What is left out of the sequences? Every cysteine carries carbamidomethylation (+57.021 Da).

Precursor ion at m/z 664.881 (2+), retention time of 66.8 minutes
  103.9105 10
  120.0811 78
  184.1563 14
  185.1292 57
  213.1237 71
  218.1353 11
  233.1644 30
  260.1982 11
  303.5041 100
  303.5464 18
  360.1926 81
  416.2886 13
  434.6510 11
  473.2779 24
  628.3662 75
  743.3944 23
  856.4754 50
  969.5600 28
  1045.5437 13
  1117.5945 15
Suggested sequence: (ac)-GLFIIDPDGVLK
Certainty: strong, 85%
Competing matches: none
Mods: acetylation on the N-terminus
Explained intensity: 70%
Bond coverage: 7 of 11
Protein: Peroxiredoxin (KB449_19470, A0ABT6TJY9)
Residues: 128-139
Observed mass: 1327.747 Da
Order not fixed by the main ion series: G1-L2, P7-D8, G9-V10, L11-K12
Peak annotations:
  103.9105 10 "unknown"
  120.0811 78 "imm. F"
  184.1563 14 "unknown"
  185.1292 57 "a2"
  213.1237 71 "b2"
  218.1353 11 "unknown"
  233.1644 30 "unknown"
  260.1982 11 "y2"
  303.5041 100 "unknown"
  303.5464 18 "unknown"
  360.1926 81 "b3"
  416.2886 13 "y4"
  434.6510 11 "unknown"
  473.2779 24 "b4"
  628.3662 75 "y6"
  743.3944 23 "y7"
  856.4754 50 "y8"
  969.5600 28 "y9"
  1045.5437 13 "unknown"
  1117.5945 15 "unknown"

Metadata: Species: Cohnella sp. Sample details: strain: 56 VKM B-36720; genome: JAZDQE000000000; material: culture supernatant (secretome); extract: in-gel tryptic digest. The peptides result from digestion with trypsin. Fragmentation: HCD; instrument: Q Exactive HF.